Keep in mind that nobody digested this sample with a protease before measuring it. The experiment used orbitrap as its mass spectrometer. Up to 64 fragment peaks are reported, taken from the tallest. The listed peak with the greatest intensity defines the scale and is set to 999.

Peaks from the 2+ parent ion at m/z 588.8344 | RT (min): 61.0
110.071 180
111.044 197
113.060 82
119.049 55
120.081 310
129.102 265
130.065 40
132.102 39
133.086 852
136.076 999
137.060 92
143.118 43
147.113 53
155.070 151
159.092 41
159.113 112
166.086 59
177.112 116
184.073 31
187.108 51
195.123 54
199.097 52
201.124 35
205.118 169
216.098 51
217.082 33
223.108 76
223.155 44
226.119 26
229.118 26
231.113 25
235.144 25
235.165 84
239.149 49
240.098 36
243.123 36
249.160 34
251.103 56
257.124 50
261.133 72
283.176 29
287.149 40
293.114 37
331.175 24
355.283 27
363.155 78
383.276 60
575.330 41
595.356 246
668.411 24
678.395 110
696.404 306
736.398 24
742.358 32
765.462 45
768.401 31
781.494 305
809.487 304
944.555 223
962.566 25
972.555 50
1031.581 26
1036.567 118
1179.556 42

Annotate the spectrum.
- immonium Y, 136.076
- y2-H2O, 187.108
- y2, 205.118
- a3, 355.283
- b3, 383.276
- b5, 595.356
- a6, 668.411
- b6-H2O, 678.395
- b6, 696.404
- a7, 781.494
- b7, 809.487
- a8, 944.555
- b8, 972.555

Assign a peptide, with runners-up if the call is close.
RLIPDTLYSV
Confidence: 0.99
Also possible: none in contention

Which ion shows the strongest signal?
m/z 136.076 is assigned as immonium Y, that is, the immonium ion of tyrosine.